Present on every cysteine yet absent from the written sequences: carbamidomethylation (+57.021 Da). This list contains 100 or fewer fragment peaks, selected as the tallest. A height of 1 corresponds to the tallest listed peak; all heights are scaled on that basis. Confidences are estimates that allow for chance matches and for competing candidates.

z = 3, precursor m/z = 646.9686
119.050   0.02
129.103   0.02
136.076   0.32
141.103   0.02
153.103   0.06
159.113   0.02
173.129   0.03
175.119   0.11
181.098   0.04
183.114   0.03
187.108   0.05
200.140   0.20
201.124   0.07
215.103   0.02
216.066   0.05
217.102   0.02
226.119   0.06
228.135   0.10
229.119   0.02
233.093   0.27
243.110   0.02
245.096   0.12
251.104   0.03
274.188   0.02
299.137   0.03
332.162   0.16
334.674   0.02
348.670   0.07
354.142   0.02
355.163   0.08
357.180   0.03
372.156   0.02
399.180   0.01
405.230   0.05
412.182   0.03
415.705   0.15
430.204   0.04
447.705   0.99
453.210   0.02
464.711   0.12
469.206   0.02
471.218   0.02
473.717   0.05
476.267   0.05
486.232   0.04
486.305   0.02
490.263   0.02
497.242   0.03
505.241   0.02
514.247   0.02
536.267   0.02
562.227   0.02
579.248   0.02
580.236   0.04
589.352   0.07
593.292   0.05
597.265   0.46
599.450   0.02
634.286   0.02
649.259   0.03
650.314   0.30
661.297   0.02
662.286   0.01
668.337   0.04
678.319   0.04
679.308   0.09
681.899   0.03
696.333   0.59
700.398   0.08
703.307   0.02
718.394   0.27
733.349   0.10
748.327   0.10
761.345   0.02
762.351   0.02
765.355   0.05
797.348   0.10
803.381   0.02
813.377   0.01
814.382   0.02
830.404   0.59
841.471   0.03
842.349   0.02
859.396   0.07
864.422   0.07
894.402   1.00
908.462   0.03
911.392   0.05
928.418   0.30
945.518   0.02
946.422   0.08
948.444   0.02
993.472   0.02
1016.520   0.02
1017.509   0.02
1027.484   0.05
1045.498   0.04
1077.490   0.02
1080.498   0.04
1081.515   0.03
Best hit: PQEGGQVYSVPM[+15.9949]GGMMVR (very high)
Mass error: +2.2 ppm; Matched intensity: 75%; Cleavages seen: 16 of 17; From protein: Proteasome subunit beta type-6 (PSMB6, P28072); Taxon: Homo sapiens; Order not shown by the fragments: P1-Q2
Peak assignments: 894.40 y8, 447.71 y8++, 696.33 b7, 830.40 y8-CH4SO, 597.27 b6, 136.08 Y immonium, 650.31 y6, 928.42 b9-H2O, 233.09 internal-YS-H2O, 200.14 internal-QV-CO, 415.71 y8-CH4SO++, 245.10 internal-PM[+15.9949], 175.12 y1, 797.35 y7, 228.14 internal-QV, 733.35 y7-CH4SO, 679.31 b7-NH3, 355.16 b3, 946.42 b9, 859.40 b8, 226.12 b2, 405.23 y3, 187.11 internal-SV, 1027.48 b10-H2O, 593.29 y5, 1045.50 b10, 580.24 b6-NH3, 1080.50 y10, 668.34 a7, 678.32 b7-H2O, 251.10 internal-YS, 497.24 y9++, 412.18 b4, 579.25 b6-H2O, 469.21 b5, 159.11 internal-SV-CO, 1017.51 a10, 993.47 y9, 274.19 y2, 536.27 y4, 243.11 internal-GGQ, 372.16 internal-QEGG, 217.10 internal-PM[+15.9949]-CO, 399.18 y7++

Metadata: The sample was sourced from Homo sapiens. The experiment used HCD for fragmentation.